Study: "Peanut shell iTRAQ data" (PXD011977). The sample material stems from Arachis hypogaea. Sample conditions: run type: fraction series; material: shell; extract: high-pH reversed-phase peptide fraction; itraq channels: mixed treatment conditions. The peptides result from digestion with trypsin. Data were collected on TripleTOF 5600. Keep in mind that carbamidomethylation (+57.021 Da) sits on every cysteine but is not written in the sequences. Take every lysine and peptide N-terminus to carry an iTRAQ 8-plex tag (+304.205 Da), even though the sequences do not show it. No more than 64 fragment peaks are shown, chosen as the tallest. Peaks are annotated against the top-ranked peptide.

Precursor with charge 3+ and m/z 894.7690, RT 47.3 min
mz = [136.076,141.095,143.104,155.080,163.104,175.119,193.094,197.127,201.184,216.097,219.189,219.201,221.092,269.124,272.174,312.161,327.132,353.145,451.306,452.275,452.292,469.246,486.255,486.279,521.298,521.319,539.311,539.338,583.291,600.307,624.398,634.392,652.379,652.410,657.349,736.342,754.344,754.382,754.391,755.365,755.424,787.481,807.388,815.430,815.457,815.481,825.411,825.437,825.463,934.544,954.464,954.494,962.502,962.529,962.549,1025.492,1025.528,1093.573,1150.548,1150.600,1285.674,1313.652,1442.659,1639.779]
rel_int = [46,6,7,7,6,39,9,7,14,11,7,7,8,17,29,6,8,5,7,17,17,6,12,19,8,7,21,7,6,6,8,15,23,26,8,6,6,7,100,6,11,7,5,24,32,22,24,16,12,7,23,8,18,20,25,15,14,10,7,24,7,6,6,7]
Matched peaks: 175.119 y1; 600.307 y5; 754.382 y7; 825.411 y8; 954.464 y9; 1025.492 y10; 452.275 b1; 539.311 b2; 652.410 b3; 815.457 b4; 962.529 b5; 1093.573 b6; 1150.600 b7; 1313.652 b8; 469.246 y4-NH3; 583.291 y5-NH3; 521.298 b2-H2O; 634.392 b3-H2O; 1639.779 b11-H2O; 624.398 a3; 269.124 int. PGN; 136.076 imm(Y)
Putative IDs:
  FSLYFMGYENTAEAPGNPVDR (99%)
Modifications: only the fixed ones | Calculated mass: 2681.2739 Da | Precursor error: +4.2 ppm | Intensity explained: 41% | Bonds covered: 14 of 20 | Stretches of unproven order: E9-T11, P15-G16, N17-D20